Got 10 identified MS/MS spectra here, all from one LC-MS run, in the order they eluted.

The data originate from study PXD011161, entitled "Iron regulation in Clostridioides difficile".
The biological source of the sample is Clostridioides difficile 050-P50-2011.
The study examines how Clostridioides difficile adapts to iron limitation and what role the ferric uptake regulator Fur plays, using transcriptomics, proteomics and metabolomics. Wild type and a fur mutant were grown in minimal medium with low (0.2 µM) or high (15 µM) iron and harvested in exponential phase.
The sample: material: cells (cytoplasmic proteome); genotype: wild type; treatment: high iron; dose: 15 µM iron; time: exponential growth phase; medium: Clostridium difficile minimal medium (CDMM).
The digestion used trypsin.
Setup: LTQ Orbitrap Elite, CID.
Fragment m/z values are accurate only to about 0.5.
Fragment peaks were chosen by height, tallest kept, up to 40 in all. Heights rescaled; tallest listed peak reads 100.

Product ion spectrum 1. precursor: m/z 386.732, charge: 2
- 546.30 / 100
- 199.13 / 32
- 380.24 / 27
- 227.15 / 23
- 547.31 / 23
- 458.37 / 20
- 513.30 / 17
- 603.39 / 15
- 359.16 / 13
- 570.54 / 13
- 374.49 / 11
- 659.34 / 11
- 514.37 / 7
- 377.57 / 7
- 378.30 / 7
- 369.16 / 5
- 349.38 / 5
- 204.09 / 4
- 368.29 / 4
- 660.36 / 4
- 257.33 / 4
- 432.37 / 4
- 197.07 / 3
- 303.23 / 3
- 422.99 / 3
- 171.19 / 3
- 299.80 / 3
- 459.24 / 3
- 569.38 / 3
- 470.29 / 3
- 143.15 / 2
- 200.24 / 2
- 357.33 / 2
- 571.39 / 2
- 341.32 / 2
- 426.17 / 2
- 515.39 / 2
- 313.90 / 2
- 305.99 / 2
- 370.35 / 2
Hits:
#1 LLNEVGK, firm, 98%
Order not shown by the fragments: G6-K7
Explained peaks:
- 546.30 / 100 (y5)
- 199.13 / 32 (a2)
- 380.24 / 27 (?)
- 227.15 / 23 (b2)
- 547.31 / 23 (y5 isotope)
- 458.37 / 20 (?)
- 513.30 / 17 (?)
- 603.39 / 15 (?)
- 359.16 / 13 (?)
- 570.54 / 13 (?)
- 374.49 / 11 (?)
- 659.34 / 11 (y6)
- 514.37 / 7 (?)
- 377.57 / 7 (?)
- 378.30 / 7 (?)
- 369.16 / 5 (?)
- 349.38 / 5 (?)
- 204.09 / 4 (y2)
- 368.29 / 4 (?)
- 660.36 / 4 (y6 isotope)
- 257.33 / 4 (?)
- 432.37 / 4 (y4)
- 197.07 / 3 (?)
- 303.23 / 3 (y3)
- 422.99 / 3 (?)
- 171.19 / 3 (?)
- 299.80 / 3 (?)
- 459.24 / 3 (?)
- 569.38 / 3 (b5)
- 470.29 / 3 (b4)
- 143.15 / 2 (?)
- 200.24 / 2 (?)
- 357.33 / 2 (?)
- 571.39 / 2 (?)
- 341.32 / 2 (b3)
- 426.17 / 2 (?)
- 515.39 / 2 (?)
- 313.90 / 2 (?)
- 305.99 / 2 (?)
- 370.35 / 2 (?)

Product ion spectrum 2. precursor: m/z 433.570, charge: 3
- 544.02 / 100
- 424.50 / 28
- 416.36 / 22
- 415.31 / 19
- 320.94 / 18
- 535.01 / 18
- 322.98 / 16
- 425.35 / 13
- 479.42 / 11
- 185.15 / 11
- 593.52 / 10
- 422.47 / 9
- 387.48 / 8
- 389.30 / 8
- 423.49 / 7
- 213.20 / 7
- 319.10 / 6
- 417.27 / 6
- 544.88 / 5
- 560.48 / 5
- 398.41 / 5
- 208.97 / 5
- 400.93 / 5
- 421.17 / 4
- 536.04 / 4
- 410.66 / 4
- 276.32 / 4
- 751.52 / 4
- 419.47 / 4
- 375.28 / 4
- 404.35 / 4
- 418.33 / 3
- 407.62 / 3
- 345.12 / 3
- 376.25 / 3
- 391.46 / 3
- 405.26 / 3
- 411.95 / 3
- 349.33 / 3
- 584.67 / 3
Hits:
#1 LVEIAPGDNDKK, good, 90%
Order not shown by the fragments: P6-D8, N9-K12
Explained peaks:
- 544.02 / 100 (y10 2+)
- 424.50 / 28 (?)
- 416.36 / 22 (?)
- 415.31 / 19 (?)
- 320.94 / 18 (?)
- 535.01 / 18 (y10-H2O 2+)
- 322.98 / 16 (?)
- 425.35 / 13 (?)
- 479.42 / 11 (y9 2+)
- 185.15 / 11 (a2)
- 593.52 / 10 (y11 2+)
- 422.47 / 9 (y8 2+)
- 387.48 / 8 (y7 2+)
- 389.30 / 8 (?)
- 423.49 / 7 (?)
- 213.20 / 7 (b2)
- 319.10 / 6 (?)
- 417.27 / 6 (?)
- 544.88 / 5 (?)
- 560.48 / 5 (?)
- 398.41 / 5 (b8 2+)
- 208.97 / 5 (?)
- 400.93 / 5 (?)
- 421.17 / 4 (?)
- 536.04 / 4 (?)
- 410.66 / 4 (?)
- 276.32 / 4 (?)
- 751.52 / 4 (?)
- 419.47 / 4 (?)
- 375.28 / 4 (?)
- 404.35 / 4 (?)
- 418.33 / 3 (?)
- 407.62 / 3 (?)
- 345.12 / 3 (?)
- 376.25 / 3 (?)
- 391.46 / 3 (?)
- 405.26 / 3 (?)
- 411.95 / 3 (?)
- 349.33 / 3 (?)
- 584.67 / 3 (?)

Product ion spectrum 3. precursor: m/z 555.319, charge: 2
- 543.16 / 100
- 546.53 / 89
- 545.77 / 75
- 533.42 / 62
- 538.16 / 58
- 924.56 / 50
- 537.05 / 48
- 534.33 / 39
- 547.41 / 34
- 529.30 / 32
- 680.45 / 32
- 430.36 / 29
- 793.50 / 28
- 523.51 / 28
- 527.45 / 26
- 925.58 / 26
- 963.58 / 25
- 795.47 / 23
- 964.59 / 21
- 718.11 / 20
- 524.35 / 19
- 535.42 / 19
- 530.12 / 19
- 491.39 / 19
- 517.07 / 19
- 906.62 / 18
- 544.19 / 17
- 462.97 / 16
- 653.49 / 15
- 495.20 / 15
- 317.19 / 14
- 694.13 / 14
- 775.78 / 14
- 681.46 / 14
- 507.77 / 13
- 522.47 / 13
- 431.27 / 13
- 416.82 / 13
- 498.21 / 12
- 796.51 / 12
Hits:
#1 GKEDHLIGLK, firm, 99%
Protein match: DNA-directed RNA polymerase subunit beta' (rpoC, Q18CF3) | Order not shown by the fragments: G1-K2, H5-L6, G8-L9
Explained peaks:
- 543.16 / 100 (?)
- 546.53 / 89 (parent-H2O 2+)
- 545.77 / 75 (?)
- 533.42 / 62 (?)
- 538.16 / 58 (?)
- 924.56 / 50 (y8)
- 537.05 / 48 (?)
- 534.33 / 39 (?)
- 547.41 / 34 (?)
- 529.30 / 32 (?)
- 680.45 / 32 (y6)
- 430.36 / 29 (y4)
- 793.50 / 28 (b7)
- 523.51 / 28 (?)
- 527.45 / 26 (?)
- 925.58 / 26 (y8 isotope)
- 963.58 / 25 (b9)
- 795.47 / 23 (y7)
- 964.59 / 21 (?)
- 718.11 / 20 (?)
- 524.35 / 19 (?)
- 535.42 / 19 (?)
- 530.12 / 19 (?)
- 491.39 / 19 (?)
- 517.07 / 19 (?)
- 906.62 / 18 (?)
- 544.19 / 17 (?)
- 462.97 / 16 (y8 2+)
- 653.49 / 15 (?)
- 495.20 / 15 (?)
- 317.19 / 14 (y3)
- 694.13 / 14 (?)
- 775.78 / 14 (?)
- 681.46 / 14 (y6 isotope)
- 507.77 / 13 (?)
- 522.47 / 13 (?)
- 431.27 / 13 (?)
- 416.82 / 13 (?)
- 498.21 / 12 (?)
- 796.51 / 12 (y7 isotope)

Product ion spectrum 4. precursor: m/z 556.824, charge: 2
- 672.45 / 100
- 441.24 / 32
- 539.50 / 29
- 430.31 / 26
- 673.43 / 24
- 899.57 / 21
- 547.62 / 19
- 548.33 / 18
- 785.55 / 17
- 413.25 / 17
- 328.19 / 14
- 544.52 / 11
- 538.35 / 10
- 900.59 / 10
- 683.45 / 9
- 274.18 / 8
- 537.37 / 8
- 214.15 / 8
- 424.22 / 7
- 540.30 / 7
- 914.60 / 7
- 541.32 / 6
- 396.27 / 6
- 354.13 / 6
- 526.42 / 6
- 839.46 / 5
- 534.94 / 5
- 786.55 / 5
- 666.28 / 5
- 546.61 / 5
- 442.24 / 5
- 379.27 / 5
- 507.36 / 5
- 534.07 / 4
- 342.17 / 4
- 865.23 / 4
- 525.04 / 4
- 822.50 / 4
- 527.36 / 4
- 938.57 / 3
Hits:
#1 VNNIIEGVVR, firm, 99%
Order not shown by the fragments: I5-E6, G7-V8
Explained peaks:
- 672.45 / 100 (y6)
- 441.24 / 32 (b4)
- 539.50 / 29 (?)
- 430.31 / 26 (y4)
- 673.43 / 24 (y6 isotope)
- 899.57 / 21 (y8)
- 547.62 / 19 (parent-H2O 2+)
- 548.33 / 18 (?)
- 785.55 / 17 (y7)
- 413.25 / 17 (a4 or y4-NH3)
- 328.19 / 14 (b3)
- 544.52 / 11 (?)
- 538.35 / 10 (?)
- 900.59 / 10 (y8 isotope)
- 683.45 / 9 (b6)
- 274.18 / 8 (y2)
- 537.37 / 8 (b5-NH3)
- 214.15 / 8 (b2)
- 424.22 / 7 (b4-NH3)
- 540.30 / 7 (?)
- 914.60 / 7 (?)
- 541.32 / 6 (?)
- 396.27 / 6 (?)
- 354.13 / 6 (?)
- 526.42 / 6 (a5)
- 839.46 / 5 (b8)
- 534.94 / 5 (?)
- 786.55 / 5 (y7 isotope)
- 666.28 / 5 (b6-NH3)
- 546.61 / 5 (?)
- 442.24 / 5 (b4 isotope)
- 379.27 / 5 (?)
- 507.36 / 5 (y9 2+)
- 534.07 / 4 (?)
- 342.17 / 4 (?)
- 865.23 / 4 (?)
- 525.04 / 4 (?)
- 822.50 / 4 (b8-NH3)
- 527.36 / 4 (?)
- 938.57 / 3 (b9)

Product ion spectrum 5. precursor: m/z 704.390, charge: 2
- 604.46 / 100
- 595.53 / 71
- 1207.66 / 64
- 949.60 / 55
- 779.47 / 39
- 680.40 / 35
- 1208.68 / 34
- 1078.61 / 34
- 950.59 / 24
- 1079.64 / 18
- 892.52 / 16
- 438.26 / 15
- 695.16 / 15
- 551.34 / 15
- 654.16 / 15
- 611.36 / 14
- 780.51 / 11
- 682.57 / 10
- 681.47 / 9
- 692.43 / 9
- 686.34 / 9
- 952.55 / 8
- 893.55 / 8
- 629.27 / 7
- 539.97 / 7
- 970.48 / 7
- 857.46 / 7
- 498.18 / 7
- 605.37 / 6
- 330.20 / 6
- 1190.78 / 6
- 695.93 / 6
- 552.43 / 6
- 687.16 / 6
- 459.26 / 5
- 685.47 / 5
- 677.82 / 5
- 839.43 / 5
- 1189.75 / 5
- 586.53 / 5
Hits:
#1 TVEEGLVEIYKK, firm, 99%
Protein match: DNA-directed RNA polymerase subunit beta (rpoB, Q18CF1) | Order not shown by the fragments: Y10-K12
Explained peaks:
- 604.46 / 100 (y10 2+)
- 595.53 / 71 (y10-H2O 2+)
- 1207.66 / 64 (y10)
- 949.60 / 55 (y8)
- 779.47 / 39 (y6)
- 680.40 / 35 (y5)
- 1208.68 / 34 (y10 isotope)
- 1078.61 / 34 (y9)
- 950.59 / 24 (y8 isotope)
- 1079.64 / 18 (y9 isotope)
- 892.52 / 16 (y7)
- 438.26 / 15 (y3)
- 695.16 / 15 (parent-H2O 2+)
- 551.34 / 15 (y4)
- 654.16 / 15 (y11 2+)
- 611.36 / 14 (b6-H2O)
- 780.51 / 11 (y6 isotope)
- 682.57 / 10 (?)
- 681.47 / 9 (y5 isotope)
- 692.43 / 9 (?)
- 686.34 / 9 (?)
- 952.55 / 8 (b9-H2O)
- 893.55 / 8 (y7 isotope)
- 629.27 / 7 (b6)
- 539.97 / 7 (y9 2+)
- 970.48 / 7 (b9)
- 857.46 / 7 (b8)
- 498.18 / 7 (b5-H2O)
- 605.37 / 6 (?)
- 330.20 / 6 (b3)
- 1190.78 / 6 (?)
- 695.93 / 6 (?)
- 552.43 / 6 (y4 isotope)
- 687.16 / 6 (?)
- 459.26 / 5 (b4)
- 685.47 / 5 (?)
- 677.82 / 5 (?)
- 839.43 / 5 (b8-H2O)
- 1189.75 / 5 (y10-H2O)
- 586.53 / 5 (?)

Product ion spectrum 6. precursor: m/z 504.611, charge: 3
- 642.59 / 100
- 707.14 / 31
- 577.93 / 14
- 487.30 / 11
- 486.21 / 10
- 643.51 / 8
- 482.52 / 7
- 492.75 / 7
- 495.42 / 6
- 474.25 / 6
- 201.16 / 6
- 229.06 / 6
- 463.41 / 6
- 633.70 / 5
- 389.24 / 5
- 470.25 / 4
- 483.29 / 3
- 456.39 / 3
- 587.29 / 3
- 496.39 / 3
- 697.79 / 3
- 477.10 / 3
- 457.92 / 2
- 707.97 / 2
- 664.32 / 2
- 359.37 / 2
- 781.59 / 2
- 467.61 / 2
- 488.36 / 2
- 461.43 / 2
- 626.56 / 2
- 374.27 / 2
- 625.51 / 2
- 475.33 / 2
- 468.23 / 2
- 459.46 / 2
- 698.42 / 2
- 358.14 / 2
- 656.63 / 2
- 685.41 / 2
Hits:
#1 VEESRPNILDAIR, firm, 99%
Protein match: Carbamoyl phosphate synthase large chain (carB2, Q181J2) | Order not shown by the fragments: S4-I8, A11-R13
Explained peaks:
- 642.59 / 100 (y11 2+)
- 707.14 / 31 (y12 2+)
- 577.93 / 14 (y10 2+)
- 487.30 / 11 (?)
- 486.21 / 10 (?)
- 643.51 / 8 (?)
- 482.52 / 7 (?)
- 492.75 / 7 (?)
- 495.42 / 6 (?)
- 474.25 / 6 (y4)
- 201.16 / 6 (a2)
- 229.06 / 6 (b2)
- 463.41 / 6 (b8 2+)
- 633.70 / 5 (?)
- 389.24 / 5 (?)
- 470.25 / 4 (?)
- 483.29 / 3 (?)
- 456.39 / 3 (?)
- 587.29 / 3 (y5)
- 496.39 / 3 (?)
- 697.79 / 3 (?)
- 477.10 / 3 (?)
- 457.92 / 2 (?)
- 707.97 / 2 (?)
- 664.32 / 2 (?)
- 359.37 / 2 (y3)
- 781.59 / 2 (?)
- 467.61 / 2 (?)
- 488.36 / 2 (?)
- 461.43 / 2 (?)
- 626.56 / 2 (?)
- 374.27 / 2 (?)
- 625.51 / 2 (?)
- 475.33 / 2 (y4 isotope)
- 468.23 / 2 (?)
- 459.46 / 2 (?)
- 698.42 / 2 (?)
- 358.14 / 2 (b3)
- 656.63 / 2 (?)
- 685.41 / 2 (?)

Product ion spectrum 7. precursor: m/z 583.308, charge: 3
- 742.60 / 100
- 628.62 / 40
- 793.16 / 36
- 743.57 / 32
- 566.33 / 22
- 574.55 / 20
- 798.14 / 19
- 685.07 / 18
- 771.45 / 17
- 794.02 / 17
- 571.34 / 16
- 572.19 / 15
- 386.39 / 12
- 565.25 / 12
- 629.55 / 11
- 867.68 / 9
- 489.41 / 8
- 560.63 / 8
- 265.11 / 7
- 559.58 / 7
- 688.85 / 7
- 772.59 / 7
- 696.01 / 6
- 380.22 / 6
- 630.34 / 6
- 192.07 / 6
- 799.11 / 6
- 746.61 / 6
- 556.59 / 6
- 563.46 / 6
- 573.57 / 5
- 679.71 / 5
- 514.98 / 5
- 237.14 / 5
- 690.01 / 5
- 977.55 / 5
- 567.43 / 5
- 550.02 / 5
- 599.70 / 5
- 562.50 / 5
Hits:
#1 YTDLGGLKEPDLEGIK, firm, 99%
Protein match: ABC-type transport system, iron-family extracellular substrate-binding protein (CD630_16500, Q186K4) | Order not shown by the fragments: K8-E9, P10-D11, L12-K16
Explained peaks:
- 742.60 / 100 (y14 2+)
- 628.62 / 40 (y12 2+)
- 793.16 / 36 (y15 2+)
- 743.57 / 32 (?)
- 566.33 / 22 (?)
- 574.55 / 20 (?)
- 798.14 / 19 (?)
- 685.07 / 18 (y13 2+)
- 771.45 / 17 (y7)
- 794.02 / 17 (?)
- 571.34 / 16 (y10 2+)
- 572.19 / 15 (?)
- 386.39 / 12 (y7 2+)
- 565.25 / 12 (?)
- 629.55 / 11 (?)
- 867.68 / 9 (?)
- 489.41 / 8 (b9 2+)
- 560.63 / 8 (?)
- 265.11 / 7 (b2)
- 559.58 / 7 (y5)
- 688.85 / 7 (?)
- 772.59 / 7 (y7 isotope)
- 696.01 / 6 (?)
- 380.22 / 6 (b3)
- 630.34 / 6 (?)
- 192.07 / 6 (?)
- 799.11 / 6 (?)
- 746.61 / 6 (?)
- 556.59 / 6 (?)
- 563.46 / 6 (?)
- 573.57 / 5 (?)
- 679.71 / 5 (?)
- 514.98 / 5 (y9 2+)
- 237.14 / 5 (a2)
- 690.01 / 5 (?)
- 977.55 / 5 (b9)
- 567.43 / 5 (?)
- 550.02 / 5 (?)
- 599.70 / 5 (?)
- 562.50 / 5 (y10-H2O 2+)

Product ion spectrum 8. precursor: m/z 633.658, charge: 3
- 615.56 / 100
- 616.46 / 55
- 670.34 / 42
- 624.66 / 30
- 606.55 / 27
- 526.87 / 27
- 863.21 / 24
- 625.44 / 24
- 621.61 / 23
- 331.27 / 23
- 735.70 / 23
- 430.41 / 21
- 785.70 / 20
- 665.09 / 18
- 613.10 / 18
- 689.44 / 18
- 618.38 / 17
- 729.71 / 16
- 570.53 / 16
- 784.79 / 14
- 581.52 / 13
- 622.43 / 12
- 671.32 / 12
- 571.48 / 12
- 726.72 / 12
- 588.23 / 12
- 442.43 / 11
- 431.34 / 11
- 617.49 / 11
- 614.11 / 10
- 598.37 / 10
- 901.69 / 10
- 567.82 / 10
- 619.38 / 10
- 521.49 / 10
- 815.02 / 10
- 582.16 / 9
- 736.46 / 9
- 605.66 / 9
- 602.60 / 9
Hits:
#1 SAIGIEVPNEEAQMVGVR, good, 90%
Order not shown by the fragments: S1-I5, P8-E11, Q13-M14, G16-V17
Explained peaks:
- 615.56 / 100 (y11 2+)
- 616.46 / 55 (?)
- 670.34 / 42 (?)
- 624.66 / 30 (?)
- 606.55 / 27 (?)
- 526.87 / 27 (?)
- 863.21 / 24 (b17 2+)
- 625.44 / 24 (?)
- 621.61 / 23 (?)
- 331.27 / 23 (y3)
- 735.70 / 23 (b14 2+)
- 430.41 / 21 (y4)
- 785.70 / 20 (?)
- 665.09 / 18 (y12 2+)
- 613.10 / 18 (?)
- 689.44 / 18 (y6)
- 618.38 / 17 (?)
- 729.71 / 16 (y13 2+)
- 570.53 / 16 (b11 2+)
- 784.79 / 14 (?)
- 581.52 / 13 (?)
- 622.43 / 12 (?)
- 671.32 / 12 (?)
- 571.48 / 12 (?)
- 726.72 / 12 (?)
- 588.23 / 12 (?)
- 442.43 / 11 (b5)
- 431.34 / 11 (?)
- 617.49 / 11 (?)
- 614.11 / 10 (?)
- 598.37 / 10 (?)
- 901.69 / 10 (?)
- 567.82 / 10 (?)
- 619.38 / 10 (?)
- 521.49 / 10 (?)
- 815.02 / 10 (?)
- 582.16 / 9 (?)
- 736.46 / 9 (?)
- 605.66 / 9 (?)
- 602.60 / 9 (?)

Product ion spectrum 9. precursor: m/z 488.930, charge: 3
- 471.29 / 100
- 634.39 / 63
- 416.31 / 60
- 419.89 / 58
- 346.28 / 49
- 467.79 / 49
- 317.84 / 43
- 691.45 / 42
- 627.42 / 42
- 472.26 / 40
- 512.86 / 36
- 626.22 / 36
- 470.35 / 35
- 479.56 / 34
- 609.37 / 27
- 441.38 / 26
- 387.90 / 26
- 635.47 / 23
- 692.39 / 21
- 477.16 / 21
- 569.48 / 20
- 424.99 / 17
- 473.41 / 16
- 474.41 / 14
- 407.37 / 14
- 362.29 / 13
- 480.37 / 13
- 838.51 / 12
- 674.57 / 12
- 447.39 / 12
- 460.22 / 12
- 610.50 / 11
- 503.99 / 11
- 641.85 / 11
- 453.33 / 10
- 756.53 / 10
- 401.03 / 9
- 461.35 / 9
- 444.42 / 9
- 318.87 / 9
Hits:
#1 LTIIGEFGPENFK, firm, 99%
Order not shown by the fragments: L1-T2, G5-E6, P9-K13
Explained peaks:
- 471.29 / 100 (?)
- 634.39 / 63 (y5)
- 416.31 / 60 (b8 2+)
- 419.89 / 58 (y7 2+)
- 346.28 / 49 (y6 2+)
- 467.79 / 49 (?)
- 317.84 / 43 (y5 2+)
- 691.45 / 42 (y6)
- 627.42 / 42 (b6)
- 472.26 / 40 (?)
- 512.86 / 36 (y9 2+)
- 626.22 / 36 (y11 2+)
- 470.35 / 35 (?)
- 479.56 / 34 (?)
- 609.37 / 27 (b6-H2O)
- 441.38 / 26 (b4)
- 387.90 / 26 (b7 2+)
- 635.47 / 23 (y5 isotope)
- 692.39 / 21 (y6 isotope)
- 477.16 / 21 (?)
- 569.48 / 20 (y10 2+)
- 424.99 / 17 (?)
- 473.41 / 16 (?)
- 474.41 / 14 (?)
- 407.37 / 14 (b8-H2O 2+)
- 362.29 / 13 (?)
- 480.37 / 13 (?)
- 838.51 / 12 (y7)
- 674.57 / 12 (?)
- 447.39 / 12 (?)
- 460.22 / 12 (?)
- 610.50 / 11 (b6-H2O isotope)
- 503.99 / 11 (?)
- 641.85 / 11 (?)
- 453.33 / 10 (?)
- 756.53 / 10 (b7-H2O)
- 401.03 / 9 (?)
- 461.35 / 9 (?)
- 444.42 / 9 (?)
- 318.87 / 9 (?)

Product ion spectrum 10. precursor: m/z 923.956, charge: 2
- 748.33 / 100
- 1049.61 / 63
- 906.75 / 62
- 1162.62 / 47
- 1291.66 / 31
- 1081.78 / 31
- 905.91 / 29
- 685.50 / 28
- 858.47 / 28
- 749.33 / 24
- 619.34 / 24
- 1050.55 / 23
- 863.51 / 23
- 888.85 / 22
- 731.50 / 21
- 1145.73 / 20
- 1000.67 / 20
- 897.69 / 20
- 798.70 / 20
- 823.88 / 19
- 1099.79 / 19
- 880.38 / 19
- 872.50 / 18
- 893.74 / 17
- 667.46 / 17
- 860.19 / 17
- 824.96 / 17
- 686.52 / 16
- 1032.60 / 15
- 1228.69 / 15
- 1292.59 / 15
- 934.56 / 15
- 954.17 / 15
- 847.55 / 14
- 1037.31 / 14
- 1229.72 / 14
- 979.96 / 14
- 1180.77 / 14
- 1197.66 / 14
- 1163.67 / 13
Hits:
#1 SILELEIDSVEDTNNR, firm, 99%
Order not shown by the fragments: S1-L5, D12-R16
Explained peaks:
- 748.33 / 100 (y6)
- 1049.61 / 63 (y9)
- 906.75 / 62 (?)
- 1162.62 / 47 (y10)
- 1291.66 / 31 (y11)
- 1081.78 / 31 (b10-H2O)
- 905.91 / 29 (?)
- 685.50 / 28 (b6)
- 858.47 / 28 (?)
- 749.33 / 24 (y6 isotope)
- 619.34 / 24 (y5)
- 1050.55 / 23 (y9 isotope)
- 863.51 / 23 (?)
- 888.85 / 22 (?)
- 731.50 / 21 (?)
- 1145.73 / 20 (?)
- 1000.67 / 20 (b9)
- 897.69 / 20 (?)
- 798.70 / 20 (b7)
- 823.88 / 19 (?)
- 1099.79 / 19 (b10)
- 880.38 / 19 (?)
- 872.50 / 18 (?)
- 893.74 / 17 (?)
- 667.46 / 17 (b6-H2O)
- 860.19 / 17 (?)
- 824.96 / 17 (?)
- 686.52 / 16 (b6 isotope)
- 1032.60 / 15 (?)
- 1228.69 / 15 (b11)
- 1292.59 / 15 (y11 isotope)
- 934.56 / 15 (y8)
- 954.17 / 15 (?)
- 847.55 / 14 (y7)
- 1037.31 / 14 (?)
- 1229.72 / 14 (b11 isotope)
- 979.96 / 14 (?)
- 1180.77 / 14 (?)
- 1197.66 / 14 (?)
- 1163.67 / 13 (y10 isotope)